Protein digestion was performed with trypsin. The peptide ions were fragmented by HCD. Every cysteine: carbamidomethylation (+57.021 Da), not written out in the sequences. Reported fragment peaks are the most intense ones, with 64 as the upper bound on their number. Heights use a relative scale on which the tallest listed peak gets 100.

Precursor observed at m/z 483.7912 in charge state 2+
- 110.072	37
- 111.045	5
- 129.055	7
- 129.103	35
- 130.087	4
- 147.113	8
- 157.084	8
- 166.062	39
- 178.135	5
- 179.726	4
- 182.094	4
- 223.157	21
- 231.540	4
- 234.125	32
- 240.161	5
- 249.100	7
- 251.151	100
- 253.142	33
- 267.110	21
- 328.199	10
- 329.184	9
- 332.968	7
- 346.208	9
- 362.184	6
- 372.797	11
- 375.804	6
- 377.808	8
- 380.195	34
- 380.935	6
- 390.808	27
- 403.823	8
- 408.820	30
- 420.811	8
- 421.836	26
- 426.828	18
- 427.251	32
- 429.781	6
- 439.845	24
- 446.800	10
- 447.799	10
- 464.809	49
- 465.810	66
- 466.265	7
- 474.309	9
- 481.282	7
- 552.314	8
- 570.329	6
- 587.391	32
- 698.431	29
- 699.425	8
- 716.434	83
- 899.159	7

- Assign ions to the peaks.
  147.113 -> y1 +K; 346.208 -> y3 +QA; 474.309 -> y4 +K; 587.391 -> y5 +L; 716.434 -> y6 +E; 427.251 -> y7++ +H; 251.151 -> b2 +IH; 380.195 -> b3 +E; 129.103 -> y1-H2O; 130.087 -> y1-NH3; 328.199 -> y3-H2O; 329.184 -> y3-NH3; 362.184 -> b3-H2O; 223.157 -> a2; 249.100 -> internal HE-H2O; 267.110 -> internal HE; 110.072 -> imm(H)

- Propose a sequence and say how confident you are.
  IHELKQAK
Conf.: very high, 99%
Could also be: none close

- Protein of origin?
  Complex I assembly factor ACAD9, mitochondrial (ACAD9, Q9H845), residues 452 to 459.

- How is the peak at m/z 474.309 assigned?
  That's y4 at m/z 474.309, in other words the last 4 residues (KQAK), charge 1+.

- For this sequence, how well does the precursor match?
  The computed m/z is 483.7902; the error is therefore +2.1 ppm.